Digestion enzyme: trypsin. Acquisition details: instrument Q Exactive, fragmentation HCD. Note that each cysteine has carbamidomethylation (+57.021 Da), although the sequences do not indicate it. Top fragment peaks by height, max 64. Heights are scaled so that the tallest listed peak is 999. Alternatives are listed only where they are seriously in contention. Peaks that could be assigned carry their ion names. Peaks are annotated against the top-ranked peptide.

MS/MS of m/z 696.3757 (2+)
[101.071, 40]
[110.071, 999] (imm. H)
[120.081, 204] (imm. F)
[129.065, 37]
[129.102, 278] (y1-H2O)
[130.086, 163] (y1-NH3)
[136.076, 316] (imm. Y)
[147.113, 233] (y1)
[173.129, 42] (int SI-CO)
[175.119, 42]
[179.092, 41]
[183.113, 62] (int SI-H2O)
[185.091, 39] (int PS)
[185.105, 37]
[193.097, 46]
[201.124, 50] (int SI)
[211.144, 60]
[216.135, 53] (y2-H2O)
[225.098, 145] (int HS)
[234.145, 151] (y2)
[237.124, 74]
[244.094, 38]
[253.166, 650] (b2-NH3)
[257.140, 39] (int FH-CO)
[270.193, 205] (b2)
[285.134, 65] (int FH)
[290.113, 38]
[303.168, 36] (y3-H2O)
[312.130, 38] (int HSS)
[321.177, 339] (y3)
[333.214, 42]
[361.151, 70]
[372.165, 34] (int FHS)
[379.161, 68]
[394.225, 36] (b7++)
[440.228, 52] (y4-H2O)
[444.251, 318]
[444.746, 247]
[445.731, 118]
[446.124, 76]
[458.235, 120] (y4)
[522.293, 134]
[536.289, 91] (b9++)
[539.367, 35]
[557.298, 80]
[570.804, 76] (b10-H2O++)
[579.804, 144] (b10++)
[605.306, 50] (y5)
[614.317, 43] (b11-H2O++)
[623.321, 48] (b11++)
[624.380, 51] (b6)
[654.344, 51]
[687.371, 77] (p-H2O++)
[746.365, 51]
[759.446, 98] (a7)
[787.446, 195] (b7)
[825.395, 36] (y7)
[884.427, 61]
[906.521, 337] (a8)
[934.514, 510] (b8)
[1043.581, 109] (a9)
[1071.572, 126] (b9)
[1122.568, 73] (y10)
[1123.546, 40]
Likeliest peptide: IRPSIGYFHSSK [very high]
Modified residues: none
Calculated monoisotopic mass: 1390.7357 Da
Precursor error: +0.8 ppm
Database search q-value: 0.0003
Precursor neutral mass: 1390.737 Da